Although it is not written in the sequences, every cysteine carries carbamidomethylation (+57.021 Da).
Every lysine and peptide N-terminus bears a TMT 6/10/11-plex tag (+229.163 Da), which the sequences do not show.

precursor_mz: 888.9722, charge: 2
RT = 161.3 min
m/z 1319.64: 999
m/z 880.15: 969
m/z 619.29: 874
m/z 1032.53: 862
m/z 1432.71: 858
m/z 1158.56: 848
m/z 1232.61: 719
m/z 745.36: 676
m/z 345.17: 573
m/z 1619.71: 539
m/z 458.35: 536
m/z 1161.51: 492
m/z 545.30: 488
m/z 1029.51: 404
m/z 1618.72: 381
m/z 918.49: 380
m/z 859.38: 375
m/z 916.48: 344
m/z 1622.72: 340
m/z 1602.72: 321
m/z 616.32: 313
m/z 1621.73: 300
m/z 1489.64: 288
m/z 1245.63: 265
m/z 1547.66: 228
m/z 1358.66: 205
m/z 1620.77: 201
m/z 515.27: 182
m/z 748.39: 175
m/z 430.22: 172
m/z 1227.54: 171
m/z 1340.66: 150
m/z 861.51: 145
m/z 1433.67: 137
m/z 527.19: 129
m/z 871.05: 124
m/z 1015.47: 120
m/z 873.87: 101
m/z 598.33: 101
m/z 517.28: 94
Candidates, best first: {"DLSAENGLESLMLR": "confident, 99%"}
Molecular formula: C72[13C]4H130N19[15N]O26S; Calculated mass: 1775.9290 Da; Precursor error: +0.5 ppm; Intensity explained: 86%; Bond coverage: 13 of 13; Protein: Carboxypeptidase D (CPD, O75976); Species: Homo sapiens; Measured neutral mass: 1775.930 Da
Peak assignments: 619.29 is y5 | 748.39 is y6 | 861.51 is y7 | 918.49 is y8 | 1032.53 is y9 | 1161.51 is y10 | 1232.61 is y11 | 1319.64 is y12 | 1432.71 is y13 | 345.17 is b1 | 458.35 is b2 | 545.30 is b3 | 616.32 is b4 | 745.36 is b5 | 859.38 is b6 | 916.48 is b7 | 1029.51 is b8 | 1158.56 is b9 | 1245.63 is b10 | 1358.66 is b11 | 1489.64 is b12 | 1602.72 is b13 | 515.27 is y4-NH3 | 1015.47 is y9-NH3 | 527.19 is b3-H2O | 598.33 is b4-H2O | 1227.54 is b10-H2O | 1340.66 is b11-H2O | 430.22 is a2 | 517.28 is a3 | 880.15 is parent-H2O++ | 1433.67 is y13 isotope

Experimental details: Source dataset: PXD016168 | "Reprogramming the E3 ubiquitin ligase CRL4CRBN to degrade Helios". Origin (species): Homo sapiens. Sample conditions: run type: fraction series; strain: Jurkat; material: cells; health: T-cell acute lymphoblastic leukemia cell line; time: 4 hours; tmt channels: vehicle (DMSO) x3, ALV1 1 µM, ALV2 1 µM; fraction: 6. The peptides result from digestion with trypsin. Mass spectrometer: Orbitrap Fusion Lumos. Fragmentation method: CID. Fragment masses are of low resolution, good to about 0.5 m/z.